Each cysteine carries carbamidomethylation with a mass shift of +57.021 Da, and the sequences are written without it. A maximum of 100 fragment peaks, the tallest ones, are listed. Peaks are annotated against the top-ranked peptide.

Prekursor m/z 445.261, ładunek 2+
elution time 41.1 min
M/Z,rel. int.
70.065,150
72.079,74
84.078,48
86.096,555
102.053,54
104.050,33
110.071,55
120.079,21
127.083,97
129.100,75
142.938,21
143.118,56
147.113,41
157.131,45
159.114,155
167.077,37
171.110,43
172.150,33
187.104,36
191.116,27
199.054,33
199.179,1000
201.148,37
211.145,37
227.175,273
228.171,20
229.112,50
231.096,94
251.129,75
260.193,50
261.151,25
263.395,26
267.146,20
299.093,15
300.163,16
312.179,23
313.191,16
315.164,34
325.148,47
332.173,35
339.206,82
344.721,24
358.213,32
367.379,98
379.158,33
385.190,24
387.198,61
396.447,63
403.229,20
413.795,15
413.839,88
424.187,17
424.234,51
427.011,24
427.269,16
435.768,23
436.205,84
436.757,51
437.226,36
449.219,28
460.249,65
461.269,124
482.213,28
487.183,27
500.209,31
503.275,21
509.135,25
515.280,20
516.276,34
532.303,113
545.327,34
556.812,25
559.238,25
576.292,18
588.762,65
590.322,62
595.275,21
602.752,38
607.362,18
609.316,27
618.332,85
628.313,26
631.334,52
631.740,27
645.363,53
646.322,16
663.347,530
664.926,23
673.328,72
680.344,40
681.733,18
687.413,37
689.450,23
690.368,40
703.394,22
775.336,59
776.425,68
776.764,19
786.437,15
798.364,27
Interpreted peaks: Imm-L/I = 86.096, Imm-M = 104.050, y1-H2O = 129.100, y1 = 147.113, a2 = 199.179, b2 = 227.175, y2 = 261.151, int(SIN) = 315.164, y6++ = 332.173, b3 = 358.213, precursor-NH3++ = 436.757, y4 = 461.269, y5-NH3 = 515.280, b5 = 516.276, y5 = 532.303, y6-NH3 = 646.322, y6 = 663.347, y7 = 776.425
Peptide call: LIMASINK
Probability: 99%
Modifications: none
Monoisotopic mass: 888.5103 Da
Share of listed intensity explained: 47%
Bonds covered: 7 of 7
Neutral mass: 888.507 Da

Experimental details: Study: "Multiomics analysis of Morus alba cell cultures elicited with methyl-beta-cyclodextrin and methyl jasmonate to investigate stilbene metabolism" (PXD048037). This sample is of Morus alba origin. The sample was digested using trypsin. Acquisition: CID on 6550 iFunnel Q-TOF LC/MS.